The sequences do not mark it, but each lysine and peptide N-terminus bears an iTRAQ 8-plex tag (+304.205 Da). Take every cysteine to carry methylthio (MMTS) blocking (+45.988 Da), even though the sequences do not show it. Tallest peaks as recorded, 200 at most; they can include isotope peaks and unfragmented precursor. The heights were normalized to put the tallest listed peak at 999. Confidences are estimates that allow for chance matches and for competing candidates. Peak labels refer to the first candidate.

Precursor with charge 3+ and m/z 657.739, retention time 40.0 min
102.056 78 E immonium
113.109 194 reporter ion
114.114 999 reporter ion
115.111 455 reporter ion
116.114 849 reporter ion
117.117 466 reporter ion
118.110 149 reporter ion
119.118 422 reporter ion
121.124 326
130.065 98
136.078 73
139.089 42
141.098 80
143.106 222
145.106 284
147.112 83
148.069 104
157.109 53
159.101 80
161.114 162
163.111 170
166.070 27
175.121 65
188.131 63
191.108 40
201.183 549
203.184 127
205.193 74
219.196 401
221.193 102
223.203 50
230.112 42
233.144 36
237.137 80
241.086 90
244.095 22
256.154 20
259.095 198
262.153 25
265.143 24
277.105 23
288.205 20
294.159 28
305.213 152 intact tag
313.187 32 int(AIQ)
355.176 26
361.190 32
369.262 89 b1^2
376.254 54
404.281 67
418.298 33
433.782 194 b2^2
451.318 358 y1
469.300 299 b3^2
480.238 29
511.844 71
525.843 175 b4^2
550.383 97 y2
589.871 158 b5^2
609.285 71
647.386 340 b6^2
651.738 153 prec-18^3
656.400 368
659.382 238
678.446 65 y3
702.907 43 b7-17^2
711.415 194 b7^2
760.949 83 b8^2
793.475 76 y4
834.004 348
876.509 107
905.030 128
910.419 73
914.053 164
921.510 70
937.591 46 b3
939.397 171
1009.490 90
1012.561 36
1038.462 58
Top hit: KEAIQDQVK 99%
PTMs: only the fixed ones | Chemical formula: C66[13C]21H151N22[15N]3O25 | Intensity explained: 50% | Cleavages seen: 8 of 8 | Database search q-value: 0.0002 | Precursor neutral mass: 1970.195 Da | Residues whose order the peaks leave open: none

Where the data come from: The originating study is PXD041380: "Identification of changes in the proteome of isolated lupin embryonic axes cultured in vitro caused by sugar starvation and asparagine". Species listed for the study: Lupinus albus and Lupinus mutabilis. The sample: material: embryonic axes; time: 96 h in vitro culture; medium: Heller medium. Proteins were cut into peptides with trypsin. MS used: Q Exactive.